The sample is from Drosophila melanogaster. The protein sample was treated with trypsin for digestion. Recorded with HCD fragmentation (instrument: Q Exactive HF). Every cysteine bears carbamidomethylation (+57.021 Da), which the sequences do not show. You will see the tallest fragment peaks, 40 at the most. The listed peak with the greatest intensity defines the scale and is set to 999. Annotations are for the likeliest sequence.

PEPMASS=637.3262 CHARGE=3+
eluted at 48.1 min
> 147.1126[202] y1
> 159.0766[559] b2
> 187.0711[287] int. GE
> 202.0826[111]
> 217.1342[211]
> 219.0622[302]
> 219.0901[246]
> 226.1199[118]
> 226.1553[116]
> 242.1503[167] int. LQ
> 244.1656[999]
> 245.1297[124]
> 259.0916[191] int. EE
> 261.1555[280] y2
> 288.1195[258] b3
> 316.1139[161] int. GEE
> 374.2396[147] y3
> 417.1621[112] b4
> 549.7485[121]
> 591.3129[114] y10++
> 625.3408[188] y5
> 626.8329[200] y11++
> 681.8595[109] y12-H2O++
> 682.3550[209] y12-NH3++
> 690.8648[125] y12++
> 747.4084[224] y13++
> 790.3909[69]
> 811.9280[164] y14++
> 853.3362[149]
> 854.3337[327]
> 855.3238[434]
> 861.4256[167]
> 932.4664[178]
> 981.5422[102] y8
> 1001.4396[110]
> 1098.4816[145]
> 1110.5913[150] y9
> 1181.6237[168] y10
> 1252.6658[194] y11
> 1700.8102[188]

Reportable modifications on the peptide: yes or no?
The answer is no.

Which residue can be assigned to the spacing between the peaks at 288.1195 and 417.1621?
The interval measures 129.0426 and matches glutamate (E), residue mass 129.0426.

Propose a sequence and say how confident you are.
TGEELQAAEDKINHLNK (99%)

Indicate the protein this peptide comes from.
Myosin heavy chain, muscle (Mhc, P05661), residues 1005 to 1021; it is shared, with other genes numbering 2.